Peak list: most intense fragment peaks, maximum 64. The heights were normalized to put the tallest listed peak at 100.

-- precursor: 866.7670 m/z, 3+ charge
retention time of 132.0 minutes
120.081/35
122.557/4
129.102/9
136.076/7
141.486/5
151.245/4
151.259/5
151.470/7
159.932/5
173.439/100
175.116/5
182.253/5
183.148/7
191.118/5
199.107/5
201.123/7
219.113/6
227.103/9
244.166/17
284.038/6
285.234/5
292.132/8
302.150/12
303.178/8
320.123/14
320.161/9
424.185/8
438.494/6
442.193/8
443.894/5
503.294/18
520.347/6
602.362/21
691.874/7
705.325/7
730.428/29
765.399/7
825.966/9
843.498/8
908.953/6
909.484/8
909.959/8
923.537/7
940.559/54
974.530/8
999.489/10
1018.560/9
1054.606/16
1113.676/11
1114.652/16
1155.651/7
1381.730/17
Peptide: FATVSTDFNSFPETNPIQVTVQR (very strong)
Calculated monoisotopic mass: 2597.2762 Da | Precursor error: +1.1 ppm | Cleavages seen: 10 of 22 | Measured neutral mass: 2597.279 Da | Residues whose order the peaks leave open: F1-A2, V4-E13, T20-V21, Q22-R23
Identified fragments: 303.18 -> y2 +QR | 503.29 -> y4 +TV | 602.36 -> y5 +V | 730.43 -> y6 +Q | 843.50 -> y7 +I | 940.56 -> y8 +P | 1054.61 -> y9 +N | 1155.65 -> y10 +T | 219.11 -> b2 +FA | 320.16 -> b3 +T | 923.54 -> y8-NH3 | 302.15 -> b3-H2O | 191.12 -> a2 | 199.11 -> PE-CO internal | 201.12 -> TV internal | 227.10 -> PE internal | 442.19 -> PETN internal | 120.08 -> F immonium

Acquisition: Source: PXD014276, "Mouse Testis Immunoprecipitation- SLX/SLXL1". Organism: Mus musculus. Conditions of this sample: material: testis lysate; treatment: SLX/SLXL1 antibody immunoprecipitation. The digesting enzyme was trypsin. Peptides were fragmented with HCD.